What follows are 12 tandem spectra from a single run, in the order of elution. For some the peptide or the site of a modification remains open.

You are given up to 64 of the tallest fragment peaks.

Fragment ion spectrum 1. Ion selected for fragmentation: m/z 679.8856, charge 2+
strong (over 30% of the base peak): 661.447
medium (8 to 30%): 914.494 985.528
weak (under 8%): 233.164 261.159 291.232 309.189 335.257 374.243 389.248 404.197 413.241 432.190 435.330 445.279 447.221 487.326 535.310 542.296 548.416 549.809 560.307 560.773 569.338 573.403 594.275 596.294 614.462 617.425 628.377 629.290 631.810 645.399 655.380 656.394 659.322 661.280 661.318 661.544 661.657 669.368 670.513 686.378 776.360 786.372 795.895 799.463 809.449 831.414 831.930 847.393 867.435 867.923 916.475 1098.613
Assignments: [(233.16, "a2"), (261.16, "b2"), (374.24, "b3"), (389.25, "y3"), (413.24, "internal-IADI"), (445.28, "b4"), (447.22, "internal-FIAD"), (542.30, "b5-H2O"), (549.81, "y10^2"), (560.31, "b5"), (655.38, "b6-H2O"), (686.38, "y6"), (799.46, "y7"), (914.49, "y8"), (985.53, "y9"), (1098.61, "y10")]
Peptide call: LFIADIPAETLR 99%

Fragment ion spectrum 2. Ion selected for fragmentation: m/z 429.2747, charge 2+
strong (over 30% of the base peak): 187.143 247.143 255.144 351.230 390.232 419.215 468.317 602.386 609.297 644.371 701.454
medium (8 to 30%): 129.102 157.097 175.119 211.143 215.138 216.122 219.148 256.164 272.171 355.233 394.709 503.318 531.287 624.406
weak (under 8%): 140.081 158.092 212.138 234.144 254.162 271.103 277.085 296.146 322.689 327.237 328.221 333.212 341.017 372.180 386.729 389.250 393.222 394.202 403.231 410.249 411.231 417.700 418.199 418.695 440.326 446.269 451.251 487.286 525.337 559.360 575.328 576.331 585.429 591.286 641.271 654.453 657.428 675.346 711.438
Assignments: [(129.10, "a2"), (157.10, "b2"), (234.14, "y2"), (256.16, "b3"), (327.24, "a4"), (333.21, "y3"), (351.23, "y7^2"), (355.23, "b4"), (390.23, "y4"), (468.32, "b5"), (503.32, "y5"), (525.34, "b6"), (602.39, "y6"), (624.41, "b7"), (701.45, "y7"), (711.44, "b8")]
Peptide call: GVVVLGVSK 99%

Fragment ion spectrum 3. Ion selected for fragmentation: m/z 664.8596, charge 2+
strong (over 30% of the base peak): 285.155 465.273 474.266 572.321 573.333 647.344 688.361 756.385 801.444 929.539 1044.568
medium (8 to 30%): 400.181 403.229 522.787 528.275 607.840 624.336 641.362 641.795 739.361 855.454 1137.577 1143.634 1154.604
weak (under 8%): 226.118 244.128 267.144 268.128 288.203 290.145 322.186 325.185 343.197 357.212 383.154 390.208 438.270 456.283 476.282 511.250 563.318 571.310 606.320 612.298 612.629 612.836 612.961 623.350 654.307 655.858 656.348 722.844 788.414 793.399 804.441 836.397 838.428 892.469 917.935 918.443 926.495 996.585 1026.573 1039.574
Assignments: [(244.13, "internal-DK"), (267.14, "b3-H2O"), (268.13, "b3-NH3"), (285.16, "b3"), (290.15, "y2"), (343.20, "internal-VDK"), (357.21, "internal-DKL"), (383.15, "b4-NH3"), (400.18, "b4"), (403.23, "y3"), (456.28, "internal-VDKL"), (465.27, "y8^2"), (474.27, "y4"), (511.25, "b5-NH3"), (522.79, "y9^2"), (528.28, "b5"), (563.32, "y10-H2O^2"), (572.32, "y10^2"), (573.33, "y5"), (607.84, "y11^2"), (623.35, "b6-H2O"), (624.34, "b6-NH3"), (641.36, "b6"), (655.86, "precursor-H2O^2"), (656.35, "precursor-NH3^2"), (688.36, "y6"), (739.36, "b7-NH3"), (756.39, "b7"), (801.44, "y7"), (838.43, "b8-NH3"), (855.45, "b8"), (926.50, "b9"), (929.54, "y8"), (1039.57, "b10"), (1044.57, "y9"), (1137.58, "b11-NH3"), (1143.63, "y10"), (1154.60, "b11")]
Peptide call: NAVDKLDVALDR 99%

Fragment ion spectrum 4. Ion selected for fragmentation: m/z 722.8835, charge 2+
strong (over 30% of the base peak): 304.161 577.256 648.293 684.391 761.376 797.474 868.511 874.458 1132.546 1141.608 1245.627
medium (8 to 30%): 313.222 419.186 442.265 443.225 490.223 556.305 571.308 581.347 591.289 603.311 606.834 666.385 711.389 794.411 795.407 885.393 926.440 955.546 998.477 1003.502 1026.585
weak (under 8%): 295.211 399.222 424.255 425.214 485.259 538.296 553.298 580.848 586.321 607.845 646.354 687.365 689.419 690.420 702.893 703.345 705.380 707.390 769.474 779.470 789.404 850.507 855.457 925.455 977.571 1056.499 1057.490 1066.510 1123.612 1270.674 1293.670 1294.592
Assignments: [(295.21, "b3-H2O"), (304.16, "y2"), (313.22, "b3"), (419.19, "y3"), (424.26, "b4-H2O"), (442.27, "b4"), (485.26, "internal-IEEI"), (490.22, "y4"), (553.30, "b5-H2O"), (571.31, "b5"), (577.26, "y5"), (648.29, "y6"), (666.39, "b6-H2O"), (684.39, "b6"), (687.37, "y12^2"), (761.38, "y7"), (779.47, "b7-H2O"), (797.47, "b7"), (850.51, "b8-H2O"), (868.51, "b8"), (874.46, "y8"), (955.55, "b9"), (1003.50, "y9"), (1026.59, "b10"), (1132.55, "y10"), (1141.61, "b11"), (1245.63, "y11")]
Peptide call: AKIEEILASADER 99%

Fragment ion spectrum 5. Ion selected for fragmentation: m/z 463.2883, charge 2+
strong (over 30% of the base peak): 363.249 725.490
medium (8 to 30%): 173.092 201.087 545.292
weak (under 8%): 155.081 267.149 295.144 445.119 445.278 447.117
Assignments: [(173.09, "a2"), (201.09, "b2"), (363.25, "y7^2"), (725.49, "y7")]
Peptide call: AEPLAALLK 60%; or something else 40%

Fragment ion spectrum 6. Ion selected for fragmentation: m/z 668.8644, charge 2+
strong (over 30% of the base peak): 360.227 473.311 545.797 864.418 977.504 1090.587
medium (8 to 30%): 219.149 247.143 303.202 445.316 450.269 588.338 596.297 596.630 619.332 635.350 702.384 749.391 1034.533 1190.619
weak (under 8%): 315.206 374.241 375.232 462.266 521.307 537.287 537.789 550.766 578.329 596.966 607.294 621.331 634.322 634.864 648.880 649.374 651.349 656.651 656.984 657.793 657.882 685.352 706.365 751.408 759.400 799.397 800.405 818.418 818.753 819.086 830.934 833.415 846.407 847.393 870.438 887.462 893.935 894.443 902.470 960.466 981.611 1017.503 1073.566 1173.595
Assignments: [(219.15, "a2"), (247.14, "b2"), (303.20, "y3"), (360.23, "b3"), (374.24, "internal-FLI"), (445.32, "a4"), (450.27, "y4"), (473.31, "b4"), (521.31, "y5"), (537.29, "y11-NH3^2"), (537.79, "y11-NH3^2 13C"), (545.80, "y11^2"), (578.33, "y6"), (588.34, "b5"), (619.33, "y12^2"), (635.35, "y7"), (685.35, "b6-NH3"), (702.38, "b6"), (749.39, "y8"), (759.40, "b7"), (799.40, "b8-NH3"), (800.41, "b8-NH3 13C"), (846.41, "y9-H2O"), (847.39, "y9-NH3"), (864.42, "y9"), (870.44, "b9-NH3"), (887.46, "b9"), (977.50, "y10"), (1017.50, "b10-NH3"), (1034.53, "b10"), (1073.57, "y11-NH3"), (1090.59, "y11"), (1173.60, "b12-NH3"), (1190.62, "b12")]
Peptide call: VFLIDNGGAFGVK 99%

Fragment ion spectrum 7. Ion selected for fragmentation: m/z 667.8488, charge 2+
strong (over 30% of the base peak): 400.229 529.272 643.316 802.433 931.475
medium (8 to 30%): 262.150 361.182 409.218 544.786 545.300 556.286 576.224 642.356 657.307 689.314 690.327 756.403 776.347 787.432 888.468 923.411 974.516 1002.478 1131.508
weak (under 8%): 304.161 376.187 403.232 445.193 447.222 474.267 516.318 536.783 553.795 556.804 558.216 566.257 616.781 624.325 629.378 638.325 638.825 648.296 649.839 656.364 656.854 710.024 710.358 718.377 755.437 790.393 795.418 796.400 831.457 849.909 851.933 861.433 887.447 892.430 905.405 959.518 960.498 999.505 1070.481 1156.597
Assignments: [(304.16, "y2"), (361.18, "y3"), (376.19, "b3"), (447.22, "b4"), (474.27, "y4"), (544.79, "y10-H2O^2"), (545.30, "y5"), (553.80, "y10^2"), (787.43, "y7"), (790.39, "b7"), (861.43, "b8"), (888.47, "y8"), (959.52, "y9"), (974.52, "b9")]
Peptide call: LDFATLEALGER 90%

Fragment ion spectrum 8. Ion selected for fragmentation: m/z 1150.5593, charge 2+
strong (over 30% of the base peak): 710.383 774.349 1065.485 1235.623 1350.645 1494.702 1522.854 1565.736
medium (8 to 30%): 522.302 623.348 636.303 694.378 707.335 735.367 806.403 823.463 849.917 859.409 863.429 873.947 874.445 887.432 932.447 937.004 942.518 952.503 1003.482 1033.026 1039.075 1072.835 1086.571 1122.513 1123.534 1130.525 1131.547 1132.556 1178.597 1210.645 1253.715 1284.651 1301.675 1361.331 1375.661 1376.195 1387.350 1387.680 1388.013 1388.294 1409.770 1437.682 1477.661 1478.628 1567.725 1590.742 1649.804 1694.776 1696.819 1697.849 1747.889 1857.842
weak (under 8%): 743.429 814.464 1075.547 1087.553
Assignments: [(522.30, "y4"), (623.35, "y5"), (636.30, "internal-PVFYE"), (707.34, "internal-PVFYEA"), (710.38, "y6"), (735.37, "b6"), (806.40, "b7"), (823.46, "y7"), (863.43, "b8"), (932.45, "b9-H2O"), (952.50, "y8"), (1065.49, "b10"), (1122.51, "b11"), (1178.60, "y10"), (1235.62, "y11"), (1350.65, "y12"), (1437.68, "y13"), (1494.70, "y14"), (1565.74, "y15"), (1590.74, "b15"), (1694.78, "y16"), (1857.84, "y17")]
Peptide call: VPVFYEAGSDGPEELSTFLSR 99%

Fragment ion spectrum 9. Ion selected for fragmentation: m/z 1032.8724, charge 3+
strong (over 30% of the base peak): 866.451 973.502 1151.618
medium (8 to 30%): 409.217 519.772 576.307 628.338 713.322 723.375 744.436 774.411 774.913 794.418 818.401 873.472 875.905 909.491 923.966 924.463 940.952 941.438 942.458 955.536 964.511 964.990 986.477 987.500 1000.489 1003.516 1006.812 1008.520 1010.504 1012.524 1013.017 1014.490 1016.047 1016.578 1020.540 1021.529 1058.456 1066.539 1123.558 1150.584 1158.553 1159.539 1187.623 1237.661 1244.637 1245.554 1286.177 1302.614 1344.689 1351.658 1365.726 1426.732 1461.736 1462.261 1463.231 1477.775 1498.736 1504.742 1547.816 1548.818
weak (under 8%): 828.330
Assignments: [(409.22, "y3"), (519.77, "y9^2"), (576.31, "y10^2"), (723.38, "y6"), (794.42, "y7"), (866.45, "b16^2"), (923.97, "b17^2"), (924.46, "y8-NH3"), (964.51, "b18-H2O^2"), (964.99, "b18-NH3^2"), (973.50, "b18^2"), (1016.05, "y18^2"), (1020.54, "y9-H2O"), (1066.54, "b10"), (1151.62, "y10"), (1187.62, "b22^2"), (1244.64, "b12-H2O"), (1286.18, "b24-H2O^2"), (1344.69, "b25^2"), (1365.73, "y12"), (1461.74, "b27^2")]
Peptide call: DGQIIGNPDRPVIENLDVLPFASQVYAR 90%

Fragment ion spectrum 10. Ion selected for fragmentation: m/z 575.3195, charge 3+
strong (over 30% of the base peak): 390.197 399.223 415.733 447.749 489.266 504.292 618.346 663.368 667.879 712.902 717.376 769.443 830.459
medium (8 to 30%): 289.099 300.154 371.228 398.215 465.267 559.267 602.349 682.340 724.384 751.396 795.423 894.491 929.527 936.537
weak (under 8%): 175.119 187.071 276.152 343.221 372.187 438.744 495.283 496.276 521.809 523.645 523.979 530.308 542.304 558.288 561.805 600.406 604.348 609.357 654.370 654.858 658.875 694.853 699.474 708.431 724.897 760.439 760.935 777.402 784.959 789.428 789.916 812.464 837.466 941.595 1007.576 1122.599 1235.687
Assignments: [(187.07, "b2"), (276.15, "y2"), (300.15, "b3"), (371.23, "a4"), (372.19, "y3-H2O"), (390.20, "y3"), (399.22, "b4"), (415.73, "y7^2"), (465.27, "y8^2"), (489.27, "y4"), (496.28, "b5"), (521.81, "y9^2"), (602.35, "y5"), (609.36, "internal-PDALVI"), (654.86, "y12-NH3^2"), (663.37, "y12^2"), (682.34, "b7"), (712.90, "y13^2"), (717.38, "y6"), (760.44, "y14-H2O^2"), (760.94, "y14-NH3^2"), (769.44, "y14^2"), (795.42, "b8"), (830.46, "y7"), (894.49, "b9"), (929.53, "y8"), (1007.58, "b10"), (1122.60, "b11"), (1235.69, "b12")]
Peptide call: GELVPDALVIDLVNEK 99%

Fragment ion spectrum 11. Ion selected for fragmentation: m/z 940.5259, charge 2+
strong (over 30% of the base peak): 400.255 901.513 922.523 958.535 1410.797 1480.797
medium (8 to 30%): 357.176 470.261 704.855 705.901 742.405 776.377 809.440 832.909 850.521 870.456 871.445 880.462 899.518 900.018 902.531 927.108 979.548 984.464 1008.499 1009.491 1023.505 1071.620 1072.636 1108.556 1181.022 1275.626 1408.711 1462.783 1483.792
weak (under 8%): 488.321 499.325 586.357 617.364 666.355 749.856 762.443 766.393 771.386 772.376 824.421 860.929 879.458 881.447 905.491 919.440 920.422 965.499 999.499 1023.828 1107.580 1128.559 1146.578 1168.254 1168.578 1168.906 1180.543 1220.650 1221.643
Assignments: [(357.18, "b3"), (400.26, "y4"), (470.26, "b4"), (499.33, "y5"), (586.36, "y6"), (705.90, "y14^2"), (762.44, "y15^2"), (809.44, "b7"), (901.51, "y9"), (905.49, "b8-NH3"), (922.52, "b8"), (958.54, "y10"), (979.55, "b9"), (1071.62, "y11"), (1410.80, "y14"), (1462.78, "b14-H2O"), (1480.80, "b14")]
Peptide call: DQLLPELIGPAFSVPVGK 90%

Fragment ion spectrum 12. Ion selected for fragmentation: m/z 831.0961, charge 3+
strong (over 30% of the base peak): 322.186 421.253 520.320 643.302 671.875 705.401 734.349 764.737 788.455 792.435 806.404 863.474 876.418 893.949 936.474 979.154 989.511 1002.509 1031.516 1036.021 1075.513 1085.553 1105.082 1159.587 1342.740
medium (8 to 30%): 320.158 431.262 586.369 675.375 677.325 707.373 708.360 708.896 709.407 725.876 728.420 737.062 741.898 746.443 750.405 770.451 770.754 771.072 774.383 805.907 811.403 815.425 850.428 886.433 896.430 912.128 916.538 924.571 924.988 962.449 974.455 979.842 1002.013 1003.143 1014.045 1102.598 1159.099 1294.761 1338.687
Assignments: [(322.19, "y2"), (421.25, "y3"), (520.32, "y4"), (643.30, "b5"), (705.40, "y6"), (708.90, "y13^2"), (750.41, "y14-H2O^2"), (792.44, "y7"), (863.47, "y8"), (924.99, "y17^2"), (974.46, "b8"), (1075.51, "b9")]
Peptide call: LVEWDPFSTPILTEASGQVVFR 90%

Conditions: Proteins were cut into peptides with trypsin. Measured on LTQ Orbitrap Velos (CID).